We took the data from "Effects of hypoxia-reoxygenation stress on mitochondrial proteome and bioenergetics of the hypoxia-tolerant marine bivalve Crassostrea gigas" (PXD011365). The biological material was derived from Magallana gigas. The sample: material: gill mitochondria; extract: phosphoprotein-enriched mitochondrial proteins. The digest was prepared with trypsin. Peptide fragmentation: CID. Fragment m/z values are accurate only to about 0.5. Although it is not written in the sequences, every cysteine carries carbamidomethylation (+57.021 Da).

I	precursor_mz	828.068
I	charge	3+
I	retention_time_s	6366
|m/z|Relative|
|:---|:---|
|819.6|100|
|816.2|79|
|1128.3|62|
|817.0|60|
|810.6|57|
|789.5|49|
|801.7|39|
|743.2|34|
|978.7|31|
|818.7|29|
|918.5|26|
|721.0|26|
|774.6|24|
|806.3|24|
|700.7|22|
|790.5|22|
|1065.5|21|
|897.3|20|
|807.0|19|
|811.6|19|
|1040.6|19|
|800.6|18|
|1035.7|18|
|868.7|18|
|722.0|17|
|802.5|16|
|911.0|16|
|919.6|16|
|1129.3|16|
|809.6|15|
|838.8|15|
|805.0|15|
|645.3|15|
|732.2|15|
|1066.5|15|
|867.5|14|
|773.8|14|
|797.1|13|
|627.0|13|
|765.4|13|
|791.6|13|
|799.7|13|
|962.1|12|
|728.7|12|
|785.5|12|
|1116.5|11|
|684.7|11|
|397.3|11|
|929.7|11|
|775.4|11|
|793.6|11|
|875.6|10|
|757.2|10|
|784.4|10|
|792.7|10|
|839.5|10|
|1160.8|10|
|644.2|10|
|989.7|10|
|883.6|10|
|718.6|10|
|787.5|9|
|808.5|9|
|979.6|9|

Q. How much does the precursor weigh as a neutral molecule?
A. From (m/z − 1.00728) × 3 we get 2481.182 Da.

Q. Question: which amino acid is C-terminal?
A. The residue is lysine (K).

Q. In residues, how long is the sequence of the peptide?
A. 23 residues long.

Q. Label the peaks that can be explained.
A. 645.3 is y7 | 789.5 is y9 | 918.5 is y10 | 1065.5 is y11 | 718.6 is y14²⁺ | 868.7 is y16²⁺ | 897.3 is y17²⁺ | 978.7 is y18²⁺ | 1128.3 is y21²⁺ | 790.5 is y9 iso1 | 1066.5 is y11 iso1

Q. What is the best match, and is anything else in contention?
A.
#1 QVADIYGHYKELFEGSGTGPGEK, probability 0.99